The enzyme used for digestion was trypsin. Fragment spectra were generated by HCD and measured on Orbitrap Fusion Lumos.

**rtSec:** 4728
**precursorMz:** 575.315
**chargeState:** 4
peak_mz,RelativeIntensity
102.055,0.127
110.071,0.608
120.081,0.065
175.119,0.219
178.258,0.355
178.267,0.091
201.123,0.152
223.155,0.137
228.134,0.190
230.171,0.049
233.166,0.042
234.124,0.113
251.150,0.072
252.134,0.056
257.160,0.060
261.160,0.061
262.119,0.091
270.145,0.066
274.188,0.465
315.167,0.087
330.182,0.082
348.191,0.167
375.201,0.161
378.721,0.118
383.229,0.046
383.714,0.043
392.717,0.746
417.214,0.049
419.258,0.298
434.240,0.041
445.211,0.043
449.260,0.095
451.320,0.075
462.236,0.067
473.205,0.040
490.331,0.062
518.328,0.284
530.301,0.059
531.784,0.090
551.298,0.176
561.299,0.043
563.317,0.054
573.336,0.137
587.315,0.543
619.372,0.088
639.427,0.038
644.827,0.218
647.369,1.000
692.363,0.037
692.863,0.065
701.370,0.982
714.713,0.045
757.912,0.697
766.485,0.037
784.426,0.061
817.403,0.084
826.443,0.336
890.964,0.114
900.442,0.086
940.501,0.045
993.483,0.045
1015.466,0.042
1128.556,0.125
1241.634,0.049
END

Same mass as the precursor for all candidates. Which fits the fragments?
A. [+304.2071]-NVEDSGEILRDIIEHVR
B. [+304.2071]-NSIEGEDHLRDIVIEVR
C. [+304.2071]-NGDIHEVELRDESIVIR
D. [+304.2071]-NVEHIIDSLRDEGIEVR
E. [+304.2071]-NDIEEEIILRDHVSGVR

D

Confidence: 0.99
Explained peaks: imm. E 102.055; imm. H 110.071; y1+ 175.119; internal SL 201.123; internal HI-CO 223.155; internal HI 251.150; y2-NH3+ 257.160; y2+ 274.188; b4-H2O++ 383.714; b4++ 392.717; b1+ 419.258; b5++ 449.260; a2+ 490.331; b2+ 518.328; y14+++ 551.298; b7++ 563.317; y5+ 573.336; y10++ 587.315; a3+ 619.372; y11++ 644.827; b3+ 647.369; y12-H2O++ 692.363; y12-NH3++ 692.863; y12++ 701.370; y13++ 757.912; b4+ 784.426; y7+ 817.403; y14++ 826.443; y15++ 890.964; y16++ 940.501